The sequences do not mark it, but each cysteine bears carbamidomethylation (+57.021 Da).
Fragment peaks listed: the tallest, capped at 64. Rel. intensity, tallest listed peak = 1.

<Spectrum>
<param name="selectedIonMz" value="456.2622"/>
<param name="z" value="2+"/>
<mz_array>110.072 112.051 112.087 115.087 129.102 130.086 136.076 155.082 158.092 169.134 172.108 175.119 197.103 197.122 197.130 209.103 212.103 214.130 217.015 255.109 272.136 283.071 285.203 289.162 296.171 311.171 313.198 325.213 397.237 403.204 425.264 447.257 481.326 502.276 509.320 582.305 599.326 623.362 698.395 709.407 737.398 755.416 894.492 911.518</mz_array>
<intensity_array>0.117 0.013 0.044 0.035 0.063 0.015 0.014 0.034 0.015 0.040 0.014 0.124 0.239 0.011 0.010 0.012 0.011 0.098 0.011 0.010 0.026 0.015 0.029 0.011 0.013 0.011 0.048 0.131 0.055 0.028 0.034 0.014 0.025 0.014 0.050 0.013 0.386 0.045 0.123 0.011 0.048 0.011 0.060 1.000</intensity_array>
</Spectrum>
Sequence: GRVPVNNR [secure, 99%]
PTMs: none | Molecular formula: C37H66N16O11 | Calculated monoisotopic mass: 910.5097 Da | Mass error: +0.2 ppm | Share of listed intensity explained: 77% | Bond coverage: 6 of 7 | Residues the ladder does not order: G1-R2
Peak identities:
- 911.518: precursor
- 599.326: y5
- 197.103: b2-NH3
- 175.119: y1
- 698.395: y6
- 214.130: b2
- 509.320: b5
- 313.198: b3
- 623.362: b6
- 112.087: imm R-NH3
- 169.134: internal VP-CO
- 285.203: a3
- 403.204: y3
- 272.136: y2-NH3
- 481.326: a5
- 158.092: y1-NH3
- 502.276: y4
- 447.257: precursor-H2O²⁺
- 296.171: b3-NH3
- 582.305: y5-NH3
- 289.162: y2
- 311.171: internal PVN
- 197.130: internal VP

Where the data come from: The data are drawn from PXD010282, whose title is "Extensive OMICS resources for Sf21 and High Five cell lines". The study's record names Spodoptera frugiperda and Trichoplusia ni. Experimental condition: strain: Sf21; material: cells; extract: tryptic peptides, high pH reversed-phase prefractionated; method: MaxQuant Andromeda peak list, HCD FTMS. The protease used was trypsin. Fragment peaks have been charge-reduced to 1+ wherever their charge could be determined.